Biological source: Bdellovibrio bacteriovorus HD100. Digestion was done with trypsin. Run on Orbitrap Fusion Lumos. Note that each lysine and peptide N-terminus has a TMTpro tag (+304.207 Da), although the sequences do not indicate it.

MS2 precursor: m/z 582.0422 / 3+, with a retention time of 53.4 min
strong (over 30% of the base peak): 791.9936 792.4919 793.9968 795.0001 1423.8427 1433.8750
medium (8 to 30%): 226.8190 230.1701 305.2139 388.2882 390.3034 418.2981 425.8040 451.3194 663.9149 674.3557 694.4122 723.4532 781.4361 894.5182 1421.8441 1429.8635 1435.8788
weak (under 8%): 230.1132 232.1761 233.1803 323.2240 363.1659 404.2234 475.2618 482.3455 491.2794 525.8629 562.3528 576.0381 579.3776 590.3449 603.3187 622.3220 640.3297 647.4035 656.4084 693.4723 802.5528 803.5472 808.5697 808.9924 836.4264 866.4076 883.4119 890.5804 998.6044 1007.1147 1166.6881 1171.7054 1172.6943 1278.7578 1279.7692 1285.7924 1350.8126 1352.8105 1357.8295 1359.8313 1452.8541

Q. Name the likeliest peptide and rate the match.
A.
1. IKLSGGEK	98%

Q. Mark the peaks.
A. 451.3194 [y1]; 781.4361 [y5]; 894.5182 [y6]; 663.9149 [y7++]; 418.2981 [b1]; 425.8040 [b2++]; 482.3455 [b3++]; 525.8629 [b4++]; 647.4035 [b7++]; 562.3528 [y2-H2O]; 390.3034 [a1]; 576.0381 [precursor-H2O+++]; 305.2139 [intact tag]
Likely co-fragmented peptide: DGYADGWAQAGTAR/3 at m/z 581.62, with 404.2234 [y4]; 475.2618 [y5]; 603.3187 [y6]; 640.3297 [b3]; 674.3557 [y7]; 883.4119 [b6]